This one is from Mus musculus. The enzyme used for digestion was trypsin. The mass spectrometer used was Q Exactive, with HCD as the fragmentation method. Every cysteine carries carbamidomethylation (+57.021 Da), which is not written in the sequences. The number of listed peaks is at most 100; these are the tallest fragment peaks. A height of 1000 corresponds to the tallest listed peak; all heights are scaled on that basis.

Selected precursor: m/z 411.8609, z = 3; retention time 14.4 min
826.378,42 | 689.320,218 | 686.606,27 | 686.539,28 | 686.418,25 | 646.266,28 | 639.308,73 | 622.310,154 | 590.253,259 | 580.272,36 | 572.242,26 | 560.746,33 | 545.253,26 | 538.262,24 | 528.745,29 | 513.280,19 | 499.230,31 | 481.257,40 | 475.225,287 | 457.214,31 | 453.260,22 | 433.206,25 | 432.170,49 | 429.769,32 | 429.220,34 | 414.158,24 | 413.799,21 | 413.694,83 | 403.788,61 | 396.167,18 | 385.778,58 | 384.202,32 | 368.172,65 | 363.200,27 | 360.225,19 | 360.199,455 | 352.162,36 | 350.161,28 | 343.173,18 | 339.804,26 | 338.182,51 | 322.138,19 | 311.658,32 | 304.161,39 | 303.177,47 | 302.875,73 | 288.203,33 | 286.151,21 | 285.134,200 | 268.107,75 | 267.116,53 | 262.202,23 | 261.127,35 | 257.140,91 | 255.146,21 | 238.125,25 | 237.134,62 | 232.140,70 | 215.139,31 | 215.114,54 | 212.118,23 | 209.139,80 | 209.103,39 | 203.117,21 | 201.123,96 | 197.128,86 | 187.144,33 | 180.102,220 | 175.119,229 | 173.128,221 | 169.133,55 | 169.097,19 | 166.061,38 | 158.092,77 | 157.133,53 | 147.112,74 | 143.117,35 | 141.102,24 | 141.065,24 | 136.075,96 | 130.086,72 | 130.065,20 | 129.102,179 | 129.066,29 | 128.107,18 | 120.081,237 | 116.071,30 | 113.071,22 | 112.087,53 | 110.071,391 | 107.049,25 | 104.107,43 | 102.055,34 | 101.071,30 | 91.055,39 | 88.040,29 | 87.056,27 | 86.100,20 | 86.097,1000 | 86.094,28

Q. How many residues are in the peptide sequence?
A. Its length is 11 residues.

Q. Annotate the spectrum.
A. 175.119 is y_1; 232.140 is y_2; 303.177 is y_3; 360.199 is y_4; 475.225 is y_5; 590.253 is y_6; 689.320 is y_7; 826.378 is y_8; 413.694 is y_8^2; 560.746 is y_10^2; 261.127 is b_2; 545.253 is b_4; 158.092 is y_1-NH3; 215.114 is y_2-NH3; 286.151 is y_3-NH3; 343.173 is y_4-NH3; 572.242 is y_6-H2O; 528.745 is y_10-CH4SO^2; 197.128 is b_2-CH4SO; 481.257 is b_4-CH4SO; 101.071 is internal GA-CO; 129.066 is internal GA; 209.139 is internal HV-CO; 237.134 is internal HV; 257.140 is internal FH-CO; 285.134 is internal FH; 352.162 is internal HVD; 384.202 is internal FHV; 432.170 is internal M(+15.99)FH; 499.230 is internal FHVD; 86.097 is Imm-L/I; 88.040 is Imm-D; 110.071 is Imm-H; 112.087 is Imm-R-NH3; 120.081 is Imm-F

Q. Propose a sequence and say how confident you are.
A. LM(+15.99)FHVDN(+0.98)GAGR
ID confidence: near certain
Runners-up: none

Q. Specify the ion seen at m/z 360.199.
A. The peak at m/z 360.199 comes from y_4, that is, the last 4 residues (GAGR), charge 1+.